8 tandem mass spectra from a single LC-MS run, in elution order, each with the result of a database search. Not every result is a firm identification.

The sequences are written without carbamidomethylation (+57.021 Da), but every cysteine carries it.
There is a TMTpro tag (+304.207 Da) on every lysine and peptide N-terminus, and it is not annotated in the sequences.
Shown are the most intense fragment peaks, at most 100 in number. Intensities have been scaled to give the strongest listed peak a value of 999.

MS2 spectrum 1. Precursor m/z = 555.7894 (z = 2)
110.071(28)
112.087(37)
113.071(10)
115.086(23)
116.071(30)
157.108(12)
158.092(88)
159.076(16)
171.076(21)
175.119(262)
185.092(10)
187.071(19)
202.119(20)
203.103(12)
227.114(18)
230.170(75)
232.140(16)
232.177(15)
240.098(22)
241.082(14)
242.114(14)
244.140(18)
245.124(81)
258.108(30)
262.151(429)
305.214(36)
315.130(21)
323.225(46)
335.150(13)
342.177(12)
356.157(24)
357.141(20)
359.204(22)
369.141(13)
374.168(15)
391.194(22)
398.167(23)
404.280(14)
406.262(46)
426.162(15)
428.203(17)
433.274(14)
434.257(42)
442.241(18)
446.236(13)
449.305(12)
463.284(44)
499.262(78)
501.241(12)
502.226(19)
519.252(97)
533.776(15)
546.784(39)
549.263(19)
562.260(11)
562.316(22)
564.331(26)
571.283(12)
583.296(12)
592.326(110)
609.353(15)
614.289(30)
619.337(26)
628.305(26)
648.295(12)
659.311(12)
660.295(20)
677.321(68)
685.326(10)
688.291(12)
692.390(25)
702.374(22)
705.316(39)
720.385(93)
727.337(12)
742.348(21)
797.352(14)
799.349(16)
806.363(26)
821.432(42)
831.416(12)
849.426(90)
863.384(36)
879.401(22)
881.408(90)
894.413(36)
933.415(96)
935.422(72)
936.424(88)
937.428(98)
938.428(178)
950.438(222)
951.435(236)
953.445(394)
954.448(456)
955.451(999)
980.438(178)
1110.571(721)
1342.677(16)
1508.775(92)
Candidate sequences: {"TGEQESR": "probable, 90%"}
Mods: only the fixed ones | Precursor error: +0.4 ppm | Protein match: A-kinase anchor protein 9 (Akap9, Q70FJ1)
Fragment ions: 175.12: y1, 262.15: y2, 391.19: y3, 519.25: y4, 648.30: y5, 705.32: y6, 406.26: b1, 463.28: b2, 592.33: b3, 720.39: b4, 849.43: b5, 157.11: y1-H2O, 158.09: y1-NH3, 244.14: y2-H2O, 245.12: y2-NH3, 374.17: y3-NH3, 501.24: y4-H2O, 502.23: y4-NH3, 688.29: y6-NH3, 702.37: b4-H2O, 831.42: b5-H2O, 564.33: a3, 692.39: a4, 821.43: a5, 546.78: prec-H2O++, 1110.57: prec, 315.13: int(GEQ), 112.09: R-NH3 immonium, 305.21: intact tag

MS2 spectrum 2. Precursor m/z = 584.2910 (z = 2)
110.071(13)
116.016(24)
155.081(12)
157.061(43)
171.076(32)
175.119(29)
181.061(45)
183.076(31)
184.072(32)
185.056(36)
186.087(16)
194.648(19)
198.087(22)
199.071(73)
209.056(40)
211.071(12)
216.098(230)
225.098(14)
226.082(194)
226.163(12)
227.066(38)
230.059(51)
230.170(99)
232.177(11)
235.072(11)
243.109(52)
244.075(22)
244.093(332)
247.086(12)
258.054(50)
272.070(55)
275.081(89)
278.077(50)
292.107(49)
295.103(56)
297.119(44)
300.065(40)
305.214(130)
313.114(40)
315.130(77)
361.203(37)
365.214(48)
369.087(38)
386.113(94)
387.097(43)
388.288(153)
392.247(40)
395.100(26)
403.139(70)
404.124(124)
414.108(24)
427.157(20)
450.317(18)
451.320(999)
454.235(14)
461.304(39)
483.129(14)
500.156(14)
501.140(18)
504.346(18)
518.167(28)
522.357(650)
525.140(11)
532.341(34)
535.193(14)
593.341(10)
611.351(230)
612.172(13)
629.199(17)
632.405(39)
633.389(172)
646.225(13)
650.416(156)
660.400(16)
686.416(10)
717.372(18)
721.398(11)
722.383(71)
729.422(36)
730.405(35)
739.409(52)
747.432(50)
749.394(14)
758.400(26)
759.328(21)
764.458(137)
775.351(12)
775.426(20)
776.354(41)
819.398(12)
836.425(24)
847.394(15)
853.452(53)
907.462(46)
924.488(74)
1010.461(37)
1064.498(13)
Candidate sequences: unassigned

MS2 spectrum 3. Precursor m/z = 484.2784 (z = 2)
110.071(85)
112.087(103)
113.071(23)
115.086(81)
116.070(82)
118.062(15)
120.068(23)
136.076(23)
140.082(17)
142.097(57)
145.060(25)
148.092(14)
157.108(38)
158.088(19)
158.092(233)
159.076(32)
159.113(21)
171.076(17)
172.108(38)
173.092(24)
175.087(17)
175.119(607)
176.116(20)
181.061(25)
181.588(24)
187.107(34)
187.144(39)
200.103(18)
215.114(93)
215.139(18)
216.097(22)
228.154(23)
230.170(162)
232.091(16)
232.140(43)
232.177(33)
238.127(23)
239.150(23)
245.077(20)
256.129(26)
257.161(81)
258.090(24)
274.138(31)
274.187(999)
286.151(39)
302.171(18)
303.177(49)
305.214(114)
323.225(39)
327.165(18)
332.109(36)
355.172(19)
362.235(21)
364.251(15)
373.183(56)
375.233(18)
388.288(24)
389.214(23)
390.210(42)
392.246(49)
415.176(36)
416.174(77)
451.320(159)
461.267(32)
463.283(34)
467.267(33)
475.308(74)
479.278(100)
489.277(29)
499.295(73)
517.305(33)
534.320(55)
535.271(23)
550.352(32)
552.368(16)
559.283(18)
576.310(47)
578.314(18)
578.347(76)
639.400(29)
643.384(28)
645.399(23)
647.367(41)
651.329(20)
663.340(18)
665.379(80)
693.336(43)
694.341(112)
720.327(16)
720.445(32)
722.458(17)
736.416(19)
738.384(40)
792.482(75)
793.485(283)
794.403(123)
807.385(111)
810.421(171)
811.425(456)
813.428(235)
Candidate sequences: {"SSVGTGR": "possible, 40%"}
Fragment ions: 175.12: y1, 232.14: y2, 390.21: y4, 489.28: y5, 576.31: y6, 392.25: b1, 479.28: b2, 578.35: b3, 736.42: b5, 157.11: y1-H2O, 158.09: y1-NH3, 215.11: y2-NH3, 373.18: y4-NH3, 559.28: y6-NH3, 461.27: b2-H2O, 364.25: a1, 550.35: a3, 216.10: int(GTG), 112.09: R-NH3 immonium, 305.21: intact tag

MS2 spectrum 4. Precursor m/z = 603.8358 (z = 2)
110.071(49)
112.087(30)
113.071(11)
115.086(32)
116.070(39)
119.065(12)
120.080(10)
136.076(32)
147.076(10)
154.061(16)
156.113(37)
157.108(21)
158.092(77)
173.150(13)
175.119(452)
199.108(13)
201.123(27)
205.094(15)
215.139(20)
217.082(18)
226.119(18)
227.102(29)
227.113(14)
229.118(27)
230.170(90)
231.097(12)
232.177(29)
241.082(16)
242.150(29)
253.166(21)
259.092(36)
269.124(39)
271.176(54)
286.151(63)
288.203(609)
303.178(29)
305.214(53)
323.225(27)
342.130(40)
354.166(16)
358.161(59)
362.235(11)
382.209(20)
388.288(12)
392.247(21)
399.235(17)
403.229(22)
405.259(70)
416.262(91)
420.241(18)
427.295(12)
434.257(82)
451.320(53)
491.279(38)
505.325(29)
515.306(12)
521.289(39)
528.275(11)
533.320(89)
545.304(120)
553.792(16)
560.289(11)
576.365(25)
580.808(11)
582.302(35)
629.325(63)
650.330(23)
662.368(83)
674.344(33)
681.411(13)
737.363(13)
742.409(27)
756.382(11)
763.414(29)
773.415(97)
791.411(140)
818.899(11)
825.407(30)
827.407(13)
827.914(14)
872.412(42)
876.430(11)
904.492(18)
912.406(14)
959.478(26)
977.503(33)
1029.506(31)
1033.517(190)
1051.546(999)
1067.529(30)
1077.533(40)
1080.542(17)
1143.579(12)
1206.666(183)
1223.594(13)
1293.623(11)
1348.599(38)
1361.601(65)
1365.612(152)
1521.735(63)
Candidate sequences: {"EVEELQR": "probable, 90%"}
Mods: only the fixed ones | Precursor error: -0.5 ppm | Protein match: Regulator of microtubule dynamics protein 3 (Rmdn3, Q3UJU9)
Fragment ions: 175.12: y1, 303.18: y2, 416.26: y3, 545.30: y4, 674.34: y5, 773.42: y6, 434.26: b1, 533.32: b2, 662.37: b3, 791.41: b4, 904.49: b5, 157.11: y1-H2O, 158.09: y1-NH3, 286.15: y2-NH3, 399.24: y3-NH3, 528.28: y4-NH3, 756.38: y6-NH3, 763.41: a4, 1206.67: prec, 358.16: int(VEE), 112.09: R-NH3 immonium, 305.21: intact tag

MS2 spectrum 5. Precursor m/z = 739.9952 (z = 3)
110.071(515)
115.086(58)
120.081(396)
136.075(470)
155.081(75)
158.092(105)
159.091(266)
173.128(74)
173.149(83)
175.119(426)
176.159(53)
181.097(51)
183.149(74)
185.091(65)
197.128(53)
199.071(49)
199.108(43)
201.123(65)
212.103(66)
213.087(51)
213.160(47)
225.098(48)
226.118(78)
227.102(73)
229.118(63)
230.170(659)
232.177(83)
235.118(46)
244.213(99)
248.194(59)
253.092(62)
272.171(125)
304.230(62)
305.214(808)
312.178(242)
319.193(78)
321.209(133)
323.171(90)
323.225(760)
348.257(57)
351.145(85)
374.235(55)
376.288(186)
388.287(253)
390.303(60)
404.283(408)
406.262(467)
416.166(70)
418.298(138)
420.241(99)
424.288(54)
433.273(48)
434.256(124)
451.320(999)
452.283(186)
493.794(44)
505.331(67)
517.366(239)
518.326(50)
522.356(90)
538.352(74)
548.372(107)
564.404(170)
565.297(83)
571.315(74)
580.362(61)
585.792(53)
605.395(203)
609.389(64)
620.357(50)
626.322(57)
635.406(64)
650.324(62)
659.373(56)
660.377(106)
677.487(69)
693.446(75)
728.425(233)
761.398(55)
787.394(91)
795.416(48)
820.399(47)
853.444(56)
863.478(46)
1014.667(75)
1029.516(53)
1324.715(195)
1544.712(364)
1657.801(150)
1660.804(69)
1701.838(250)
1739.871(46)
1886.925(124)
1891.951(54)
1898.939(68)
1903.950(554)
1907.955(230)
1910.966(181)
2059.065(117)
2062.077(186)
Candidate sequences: no peptide assigned

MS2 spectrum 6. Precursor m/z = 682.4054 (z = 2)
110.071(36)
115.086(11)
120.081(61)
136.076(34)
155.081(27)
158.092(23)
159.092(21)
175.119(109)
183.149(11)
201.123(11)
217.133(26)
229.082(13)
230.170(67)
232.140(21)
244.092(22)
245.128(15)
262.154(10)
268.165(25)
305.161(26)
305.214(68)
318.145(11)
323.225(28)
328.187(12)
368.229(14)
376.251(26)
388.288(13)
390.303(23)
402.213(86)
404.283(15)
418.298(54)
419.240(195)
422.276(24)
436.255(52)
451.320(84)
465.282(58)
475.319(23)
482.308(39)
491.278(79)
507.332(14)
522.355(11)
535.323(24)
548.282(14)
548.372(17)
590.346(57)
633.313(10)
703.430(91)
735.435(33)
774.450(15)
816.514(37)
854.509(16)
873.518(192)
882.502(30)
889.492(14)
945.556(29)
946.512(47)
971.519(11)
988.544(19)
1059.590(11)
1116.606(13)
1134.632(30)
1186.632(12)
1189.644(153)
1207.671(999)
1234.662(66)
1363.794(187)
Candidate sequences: {"ADVLLEPFR": "probable, 85%"}
Mods: only the fixed ones | Precursor error: +9.6 ppm
Fragment ions: 175.12: y1, 419.24: y3, 548.28: y4, 774.45: y6, 873.52: y7, 988.54: y8, 376.25: b1, 491.28: b2, 590.35: b3, 703.43: b4, 816.51: b5, 945.56: b6, 158.09: y1-NH3, 305.16: y2-NH3, 402.21: y3-NH3, 971.52: y8-NH3, 1363.79: prec, 328.19: int(DVL), 120.08: F immonium, 305.21: intact tag

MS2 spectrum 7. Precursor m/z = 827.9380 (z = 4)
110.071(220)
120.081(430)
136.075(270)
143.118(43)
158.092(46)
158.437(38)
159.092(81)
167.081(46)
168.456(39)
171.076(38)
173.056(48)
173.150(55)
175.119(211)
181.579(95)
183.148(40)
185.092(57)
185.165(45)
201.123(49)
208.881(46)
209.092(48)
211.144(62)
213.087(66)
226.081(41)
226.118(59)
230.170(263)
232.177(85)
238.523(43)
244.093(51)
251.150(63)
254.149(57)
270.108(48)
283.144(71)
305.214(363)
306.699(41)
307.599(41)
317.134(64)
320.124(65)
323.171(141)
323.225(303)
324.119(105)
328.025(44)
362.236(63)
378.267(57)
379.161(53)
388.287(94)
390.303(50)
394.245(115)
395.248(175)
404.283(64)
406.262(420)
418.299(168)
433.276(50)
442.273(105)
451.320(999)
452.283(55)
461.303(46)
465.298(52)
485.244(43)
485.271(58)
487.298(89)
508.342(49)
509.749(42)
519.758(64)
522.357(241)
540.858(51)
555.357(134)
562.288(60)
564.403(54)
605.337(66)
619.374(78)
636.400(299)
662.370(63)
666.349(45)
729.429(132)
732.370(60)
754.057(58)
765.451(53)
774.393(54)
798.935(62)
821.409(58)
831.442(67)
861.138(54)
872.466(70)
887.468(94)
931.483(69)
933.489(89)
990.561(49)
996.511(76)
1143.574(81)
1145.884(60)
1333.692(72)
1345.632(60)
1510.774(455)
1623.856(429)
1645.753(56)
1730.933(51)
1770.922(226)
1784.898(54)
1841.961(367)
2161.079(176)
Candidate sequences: {"HLVGGERDPMNLFAFGDVDGAGINAK": "probable, 90%"}
Mods: only the fixed ones | Precursor error: -1.2 ppm | Protein match: NHL repeat-containing protein 2 (Nhlrc2, Q8BZW8)
Fragment ions: 451.32: y1, 522.36: y2, 636.40: y3, 442.27: b1, 555.36: b2, 1510.77: b11, 1623.86: b12, 1770.92: b13, 1841.96: b14, 2161.08: b17, 754.06: b18+++, 619.37: y3-NH3, 226.08: int(GGE-H2O), 244.09: int(GGE), 320.12: int(FGD), 110.07: H immonium, 120.08: F immonium, 305.21: intact tag

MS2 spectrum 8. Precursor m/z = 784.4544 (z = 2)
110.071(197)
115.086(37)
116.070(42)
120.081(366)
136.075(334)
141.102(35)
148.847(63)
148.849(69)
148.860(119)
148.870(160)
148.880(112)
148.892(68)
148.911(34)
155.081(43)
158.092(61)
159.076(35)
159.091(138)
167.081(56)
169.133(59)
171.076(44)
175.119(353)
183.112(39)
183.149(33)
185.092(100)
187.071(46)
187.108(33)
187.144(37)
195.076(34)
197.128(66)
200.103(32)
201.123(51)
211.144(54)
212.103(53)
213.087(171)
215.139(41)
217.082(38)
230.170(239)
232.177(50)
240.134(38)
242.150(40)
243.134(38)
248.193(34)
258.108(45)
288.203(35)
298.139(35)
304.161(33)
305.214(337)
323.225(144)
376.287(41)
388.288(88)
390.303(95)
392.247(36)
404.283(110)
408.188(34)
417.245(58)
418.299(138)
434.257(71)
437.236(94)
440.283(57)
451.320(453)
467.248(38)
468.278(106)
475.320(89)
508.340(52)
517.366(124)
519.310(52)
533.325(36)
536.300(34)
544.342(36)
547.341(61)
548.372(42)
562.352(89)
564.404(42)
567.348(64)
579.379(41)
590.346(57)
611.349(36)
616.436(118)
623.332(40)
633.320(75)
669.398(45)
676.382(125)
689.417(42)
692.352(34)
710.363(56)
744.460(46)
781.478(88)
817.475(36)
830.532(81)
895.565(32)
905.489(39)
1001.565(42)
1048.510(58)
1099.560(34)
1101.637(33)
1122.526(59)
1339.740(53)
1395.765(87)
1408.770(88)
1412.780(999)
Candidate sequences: {"YVTLLQELER": "likely, 65%"}
Fragment ions: 175.12: y1, 304.16: y2, 417.25: y3, 1001.57: y8, 468.28: b1, 567.35: b2, 781.48: b4, 158.09: y1-NH3, 440.28: a1, 136.08: Y immonium, 305.21: intact tag

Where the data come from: The sample was obtained from Mus musculus. Conditions of this sample: material: chondrocytes; extract: total protein (unenriched); fraction: 08. The sample was digested using trypsin. Data acquired on Orbitrap Fusion Lumos.